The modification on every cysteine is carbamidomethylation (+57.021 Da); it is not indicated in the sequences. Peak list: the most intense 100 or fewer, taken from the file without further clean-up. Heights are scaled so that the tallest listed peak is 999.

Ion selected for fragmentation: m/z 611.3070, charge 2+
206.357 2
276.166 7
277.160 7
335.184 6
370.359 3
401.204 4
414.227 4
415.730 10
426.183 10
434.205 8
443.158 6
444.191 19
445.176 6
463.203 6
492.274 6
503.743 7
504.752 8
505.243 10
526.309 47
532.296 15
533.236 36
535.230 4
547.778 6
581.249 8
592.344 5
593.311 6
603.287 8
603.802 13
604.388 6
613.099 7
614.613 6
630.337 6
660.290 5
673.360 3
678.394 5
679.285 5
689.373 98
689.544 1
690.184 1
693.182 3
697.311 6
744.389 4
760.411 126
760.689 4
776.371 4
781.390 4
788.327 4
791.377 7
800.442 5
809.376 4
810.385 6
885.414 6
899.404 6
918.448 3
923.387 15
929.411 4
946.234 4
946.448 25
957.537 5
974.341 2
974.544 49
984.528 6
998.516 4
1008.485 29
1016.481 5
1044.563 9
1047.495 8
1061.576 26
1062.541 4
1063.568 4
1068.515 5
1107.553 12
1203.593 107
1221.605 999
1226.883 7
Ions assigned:
- 276.166: y2+
- 526.309: y4+
- 689.373: y5+
- 760.411: y6+
- 974.544: y7+
- 1061.576: y8+
- 533.236: b4+
- 946.448: b7+
- 1047.495: b8+
- 444.191: b3-H2O+
- 445.176: b3-NH3+
- 791.377: b6-H2O+
- 434.205: a3+
- 505.243: a4+
- 918.448: a7+
- 1221.605: parent+
Interpretation: CSK(hib)AYIHTR
ID confidence: probable
PTMs: hydroxyisobutyrylation on K3 | Error: +1.8 ppm | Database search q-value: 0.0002 | Protein: Actin-related protein 2/3 complex subunit 2 (Arpc2, Q9CVB6) | Protein's organism: Mus musculus | Order taken from the database: I6-H7

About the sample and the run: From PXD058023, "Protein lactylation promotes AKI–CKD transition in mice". The sample is from Mus musculus. Recorded for this sample: material: kidney. Proteins were digested with trypsin. These spectra were measured on timsTOF Pro. The software merged each recognised isotope cluster into one peak at charge 1.